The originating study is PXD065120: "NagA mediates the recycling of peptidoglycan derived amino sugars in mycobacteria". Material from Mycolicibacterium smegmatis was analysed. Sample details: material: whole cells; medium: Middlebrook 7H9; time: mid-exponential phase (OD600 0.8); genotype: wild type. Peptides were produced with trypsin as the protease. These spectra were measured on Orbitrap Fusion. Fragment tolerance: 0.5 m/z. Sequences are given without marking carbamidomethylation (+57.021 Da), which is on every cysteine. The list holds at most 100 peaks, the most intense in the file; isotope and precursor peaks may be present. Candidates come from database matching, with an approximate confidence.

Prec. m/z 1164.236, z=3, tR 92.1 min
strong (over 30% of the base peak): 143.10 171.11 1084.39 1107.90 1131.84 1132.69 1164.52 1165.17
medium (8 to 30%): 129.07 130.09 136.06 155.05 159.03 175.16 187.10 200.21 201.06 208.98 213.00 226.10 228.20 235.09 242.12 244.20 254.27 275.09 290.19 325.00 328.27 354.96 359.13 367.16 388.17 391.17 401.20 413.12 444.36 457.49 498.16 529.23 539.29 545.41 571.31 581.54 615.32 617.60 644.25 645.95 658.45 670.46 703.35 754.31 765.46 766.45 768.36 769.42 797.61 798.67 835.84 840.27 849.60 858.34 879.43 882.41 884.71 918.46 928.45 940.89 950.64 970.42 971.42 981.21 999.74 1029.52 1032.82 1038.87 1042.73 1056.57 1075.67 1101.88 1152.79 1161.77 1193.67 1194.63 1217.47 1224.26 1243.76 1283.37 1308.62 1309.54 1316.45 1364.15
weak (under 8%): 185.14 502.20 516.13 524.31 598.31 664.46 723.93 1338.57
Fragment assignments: 129.07 (y1-18), 130.09 (y1-17), 136.06 (Y immonium), 143.10 (a2), 171.11 (b2), 242.12 (b3), 367.16 (y3), 765.46 (y7), 766.45 (y7 isotope), 928.45 (y8), 999.74 (y26^3 or y9), 1056.57 (y10), 1107.90 (y30^3), 1161.77 (y20^2), 1193.67 (y11), 1308.62 (y12)
Call: AVAPGVTTDELDRIAHEYMIDHGAYPSTLGYK (prob. 0.90)
Modified residues: none; Calculated monoisotopic mass: 3489.6875 Da; Bond coverage: 9 of 31; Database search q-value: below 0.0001; From protein: Methionine aminopeptidase (map, I7FJS2); Protein positions: 67-98; Neutral mass: 3489.686 Da; Stretches of unproven order: A1-V2, P4-D12, R13-I20, G23-A24, P26-L29, G30-K32